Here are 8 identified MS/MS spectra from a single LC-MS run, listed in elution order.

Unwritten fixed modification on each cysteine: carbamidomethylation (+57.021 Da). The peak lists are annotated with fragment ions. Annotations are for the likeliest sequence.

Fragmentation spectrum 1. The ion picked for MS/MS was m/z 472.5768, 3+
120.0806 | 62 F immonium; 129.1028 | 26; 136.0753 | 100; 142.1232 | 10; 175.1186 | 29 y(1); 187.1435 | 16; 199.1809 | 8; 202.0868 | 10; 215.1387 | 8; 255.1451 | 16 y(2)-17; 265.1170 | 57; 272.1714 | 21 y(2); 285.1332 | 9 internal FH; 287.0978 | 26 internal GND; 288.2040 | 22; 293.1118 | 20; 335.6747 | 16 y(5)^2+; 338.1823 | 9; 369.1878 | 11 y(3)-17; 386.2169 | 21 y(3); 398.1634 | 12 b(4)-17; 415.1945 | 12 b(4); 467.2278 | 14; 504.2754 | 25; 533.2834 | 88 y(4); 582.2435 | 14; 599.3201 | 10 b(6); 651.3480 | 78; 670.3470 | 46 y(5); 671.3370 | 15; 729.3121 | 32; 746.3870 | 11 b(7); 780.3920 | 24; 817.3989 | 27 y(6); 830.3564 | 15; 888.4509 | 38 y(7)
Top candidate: KGNDIAFHFNPR
Estimated probability: 0.99
Share of listed intensity explained: 47%

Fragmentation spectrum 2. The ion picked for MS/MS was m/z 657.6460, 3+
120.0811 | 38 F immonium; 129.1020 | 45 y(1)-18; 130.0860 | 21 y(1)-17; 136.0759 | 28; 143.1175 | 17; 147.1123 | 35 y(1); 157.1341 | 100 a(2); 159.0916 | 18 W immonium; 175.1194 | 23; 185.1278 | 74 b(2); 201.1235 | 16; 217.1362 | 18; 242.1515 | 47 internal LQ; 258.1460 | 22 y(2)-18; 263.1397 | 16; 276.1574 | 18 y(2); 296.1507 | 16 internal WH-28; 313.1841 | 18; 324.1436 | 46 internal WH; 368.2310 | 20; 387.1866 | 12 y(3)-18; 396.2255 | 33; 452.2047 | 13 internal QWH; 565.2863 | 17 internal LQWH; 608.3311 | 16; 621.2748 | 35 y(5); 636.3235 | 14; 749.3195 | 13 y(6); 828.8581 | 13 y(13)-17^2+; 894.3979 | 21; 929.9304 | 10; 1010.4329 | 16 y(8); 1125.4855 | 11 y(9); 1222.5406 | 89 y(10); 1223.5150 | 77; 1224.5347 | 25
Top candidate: LALQWHPDNFQSEEEK
Estimated probability: 0.99
Share of listed intensity explained: 67%; From protein: DnaJ homolog subfamily C member 3 (Dnajc3, Q9R0T3)

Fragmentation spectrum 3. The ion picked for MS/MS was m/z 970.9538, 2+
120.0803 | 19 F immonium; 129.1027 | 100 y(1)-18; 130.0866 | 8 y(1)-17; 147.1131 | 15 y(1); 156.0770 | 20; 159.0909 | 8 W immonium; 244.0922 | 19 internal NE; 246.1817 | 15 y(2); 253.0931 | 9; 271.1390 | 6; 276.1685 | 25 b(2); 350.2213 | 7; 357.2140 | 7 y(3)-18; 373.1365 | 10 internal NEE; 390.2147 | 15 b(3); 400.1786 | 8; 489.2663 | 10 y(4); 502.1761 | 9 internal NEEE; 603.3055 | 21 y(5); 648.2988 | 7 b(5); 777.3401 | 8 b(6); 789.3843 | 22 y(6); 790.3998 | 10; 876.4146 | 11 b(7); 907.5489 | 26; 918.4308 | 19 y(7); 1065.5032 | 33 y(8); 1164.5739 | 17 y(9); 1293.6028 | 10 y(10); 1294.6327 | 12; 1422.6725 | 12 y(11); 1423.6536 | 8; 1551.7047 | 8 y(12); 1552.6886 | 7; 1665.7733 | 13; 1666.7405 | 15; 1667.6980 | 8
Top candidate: FKNEEEVFEWNNEVK
Estimated probability: 0.99
Share of listed intensity explained: 74%; From protein: Alpha-aminoadipic semialdehyde dehydrogenase (Aldh7a1, Q64057)

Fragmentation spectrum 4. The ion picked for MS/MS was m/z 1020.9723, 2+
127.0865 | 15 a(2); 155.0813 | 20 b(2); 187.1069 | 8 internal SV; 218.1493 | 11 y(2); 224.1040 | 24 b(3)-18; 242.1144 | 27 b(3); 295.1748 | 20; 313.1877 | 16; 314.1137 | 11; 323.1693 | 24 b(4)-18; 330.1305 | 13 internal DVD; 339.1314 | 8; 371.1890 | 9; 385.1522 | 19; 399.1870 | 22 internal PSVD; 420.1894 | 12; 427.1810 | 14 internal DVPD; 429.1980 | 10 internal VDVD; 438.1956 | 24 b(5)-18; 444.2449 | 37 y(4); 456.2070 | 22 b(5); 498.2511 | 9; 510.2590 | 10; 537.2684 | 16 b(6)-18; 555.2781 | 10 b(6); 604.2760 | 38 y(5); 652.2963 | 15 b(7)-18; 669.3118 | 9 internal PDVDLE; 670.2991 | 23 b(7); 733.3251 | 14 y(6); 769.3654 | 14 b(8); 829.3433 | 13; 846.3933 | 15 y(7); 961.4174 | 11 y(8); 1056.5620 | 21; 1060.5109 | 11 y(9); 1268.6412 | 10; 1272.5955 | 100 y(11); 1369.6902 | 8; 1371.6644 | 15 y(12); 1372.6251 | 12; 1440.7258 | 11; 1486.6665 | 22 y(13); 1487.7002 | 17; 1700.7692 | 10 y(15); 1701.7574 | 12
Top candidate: GPSVDVDVPDVDLECPEAK
Estimated probability: 0.99
Share of listed intensity explained: 73%; From protein: AHNAK nucleoprotein (Ahnak, A0ABK0LFP9)

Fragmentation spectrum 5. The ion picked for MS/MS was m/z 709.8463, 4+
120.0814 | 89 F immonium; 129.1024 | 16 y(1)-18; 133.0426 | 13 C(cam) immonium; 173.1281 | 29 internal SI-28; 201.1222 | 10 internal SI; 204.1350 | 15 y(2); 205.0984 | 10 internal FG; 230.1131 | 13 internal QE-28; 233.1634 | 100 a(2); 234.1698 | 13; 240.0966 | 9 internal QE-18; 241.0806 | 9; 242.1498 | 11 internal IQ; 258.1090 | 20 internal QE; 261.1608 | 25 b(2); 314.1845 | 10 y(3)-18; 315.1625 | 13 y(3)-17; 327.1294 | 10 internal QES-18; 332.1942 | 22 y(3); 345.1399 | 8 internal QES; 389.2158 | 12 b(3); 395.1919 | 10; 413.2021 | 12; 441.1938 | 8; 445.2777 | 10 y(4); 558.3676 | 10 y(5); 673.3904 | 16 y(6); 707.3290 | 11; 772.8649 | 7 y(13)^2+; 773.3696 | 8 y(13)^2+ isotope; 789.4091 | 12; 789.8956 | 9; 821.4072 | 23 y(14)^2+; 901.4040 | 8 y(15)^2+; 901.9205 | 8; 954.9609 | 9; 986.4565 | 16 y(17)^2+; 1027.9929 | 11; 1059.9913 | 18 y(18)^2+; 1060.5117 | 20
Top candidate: FIQESIFGLCPHM[Oxidation]TEDNKDLIQGK
Estimated probability: 0.99
Share of listed intensity explained: 81%; From protein: Protein disulfide-isomerase A3 (Pdia3, P11598)

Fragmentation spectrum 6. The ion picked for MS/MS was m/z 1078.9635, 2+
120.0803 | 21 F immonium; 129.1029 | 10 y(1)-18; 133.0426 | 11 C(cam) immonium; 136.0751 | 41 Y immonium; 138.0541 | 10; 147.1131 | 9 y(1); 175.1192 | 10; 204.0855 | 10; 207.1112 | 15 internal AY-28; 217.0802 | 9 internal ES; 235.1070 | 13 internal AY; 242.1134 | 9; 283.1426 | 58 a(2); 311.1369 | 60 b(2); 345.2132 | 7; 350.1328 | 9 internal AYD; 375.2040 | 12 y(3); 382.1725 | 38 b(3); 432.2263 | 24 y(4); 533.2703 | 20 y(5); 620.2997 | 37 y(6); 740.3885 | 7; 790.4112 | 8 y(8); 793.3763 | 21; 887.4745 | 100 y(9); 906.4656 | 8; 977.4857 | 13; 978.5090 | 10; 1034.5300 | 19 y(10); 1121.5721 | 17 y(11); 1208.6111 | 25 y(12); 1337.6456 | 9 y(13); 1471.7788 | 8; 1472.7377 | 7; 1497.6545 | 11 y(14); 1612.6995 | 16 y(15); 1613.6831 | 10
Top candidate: YFAYDCESSFPGISTGPMK
Estimated probability: 0.99
Share of listed intensity explained: 82%

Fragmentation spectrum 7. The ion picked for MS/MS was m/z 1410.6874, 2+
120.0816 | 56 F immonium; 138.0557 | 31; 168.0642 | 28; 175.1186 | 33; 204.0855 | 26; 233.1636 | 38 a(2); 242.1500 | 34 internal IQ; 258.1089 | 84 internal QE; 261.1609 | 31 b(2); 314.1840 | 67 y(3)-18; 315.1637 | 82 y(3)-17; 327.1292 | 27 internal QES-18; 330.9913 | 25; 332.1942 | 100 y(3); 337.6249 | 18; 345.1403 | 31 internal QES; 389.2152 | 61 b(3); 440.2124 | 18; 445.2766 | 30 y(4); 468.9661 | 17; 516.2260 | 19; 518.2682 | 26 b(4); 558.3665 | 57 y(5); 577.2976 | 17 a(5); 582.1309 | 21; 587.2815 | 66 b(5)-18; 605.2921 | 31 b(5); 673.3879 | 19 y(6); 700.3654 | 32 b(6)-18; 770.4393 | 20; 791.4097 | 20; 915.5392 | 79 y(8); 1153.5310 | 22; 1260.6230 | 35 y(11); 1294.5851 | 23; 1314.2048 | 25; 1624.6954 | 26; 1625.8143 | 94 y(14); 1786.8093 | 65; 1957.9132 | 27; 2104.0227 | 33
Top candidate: FIQESIFGLCPHMTEDNKDLIQGK
Estimated probability: 0.90
Share of listed intensity explained: 69%; From protein: Protein disulfide-isomerase A3 (Pdia3, P11598)

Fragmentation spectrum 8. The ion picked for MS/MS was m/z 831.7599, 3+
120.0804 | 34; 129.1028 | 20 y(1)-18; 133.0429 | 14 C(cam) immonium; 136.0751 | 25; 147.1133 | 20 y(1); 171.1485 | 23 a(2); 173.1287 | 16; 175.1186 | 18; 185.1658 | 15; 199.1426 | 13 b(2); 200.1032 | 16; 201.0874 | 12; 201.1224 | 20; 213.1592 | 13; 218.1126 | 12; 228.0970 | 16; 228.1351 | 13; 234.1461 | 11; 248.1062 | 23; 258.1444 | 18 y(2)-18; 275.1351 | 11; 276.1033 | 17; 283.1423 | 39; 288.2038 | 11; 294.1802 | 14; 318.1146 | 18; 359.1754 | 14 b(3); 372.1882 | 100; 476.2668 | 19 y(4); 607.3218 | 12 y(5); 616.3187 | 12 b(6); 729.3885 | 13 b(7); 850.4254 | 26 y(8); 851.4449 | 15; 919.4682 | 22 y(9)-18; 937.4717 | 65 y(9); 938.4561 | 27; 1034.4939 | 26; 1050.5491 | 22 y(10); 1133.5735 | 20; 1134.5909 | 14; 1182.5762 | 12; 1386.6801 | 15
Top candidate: VVCSGLLQASNSNLISGSVMSIEK
Estimated probability: 0.90
Share of listed intensity explained: 35%; From protein: Prenylcysteine oxidase 1 (Pcyox1, Q99ML5)

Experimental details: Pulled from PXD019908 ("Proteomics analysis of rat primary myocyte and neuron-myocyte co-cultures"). This sample is of Rattus norvegicus origin. The sample: material: neonatal cardiomyocyte and sympathetic neuron co-culture cells; treatment: co-culture with sympathetic stellate neurons. Proteins were cut into peptides with trypsin. For these measurements the instrument was Q Exactive.